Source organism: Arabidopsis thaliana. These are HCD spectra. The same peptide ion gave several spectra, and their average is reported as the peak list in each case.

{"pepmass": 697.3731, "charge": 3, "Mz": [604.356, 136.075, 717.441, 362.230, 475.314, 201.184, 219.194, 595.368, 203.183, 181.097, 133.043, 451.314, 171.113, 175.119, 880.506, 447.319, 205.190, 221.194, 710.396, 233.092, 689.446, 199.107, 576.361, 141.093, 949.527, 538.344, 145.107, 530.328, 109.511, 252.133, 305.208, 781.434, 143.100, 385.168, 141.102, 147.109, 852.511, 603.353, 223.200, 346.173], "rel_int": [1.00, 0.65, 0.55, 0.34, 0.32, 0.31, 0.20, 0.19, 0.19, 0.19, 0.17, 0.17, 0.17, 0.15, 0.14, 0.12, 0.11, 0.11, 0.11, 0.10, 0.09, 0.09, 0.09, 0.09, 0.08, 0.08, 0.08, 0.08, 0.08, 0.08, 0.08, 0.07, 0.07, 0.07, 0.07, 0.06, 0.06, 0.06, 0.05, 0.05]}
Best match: [iTRAQ8plex]-GIELYC[Carbamidomethyl]APTADGSK[iTRAQ8plex]
Probability: 0.99
Not ruled out: none
Theoretical neutral mass: 2089.0975 Da
Cleavages seen: 10 of 13
Residues whose order the peaks leave open: C6-T9
Explained peaks: 604.356 -> b3; 136.075 -> imm Y; 717.441 -> b4; 362.230 -> b1; 475.314 -> b2; 595.368 -> y3; 181.097 -> int(PT-H2O); 133.043 -> imm C(cam); 451.314 -> y1; 171.113 -> int(PT-CO); 880.506 -> b5; 447.319 -> a2; 710.396 -> y4; 689.446 -> a4; 199.107 -> int(PT); 576.361 -> a3; 538.344 -> y2; 305.208 -> cleaved tag; 781.434 -> y5; 385.168 -> int(PTAD); 852.511 -> a5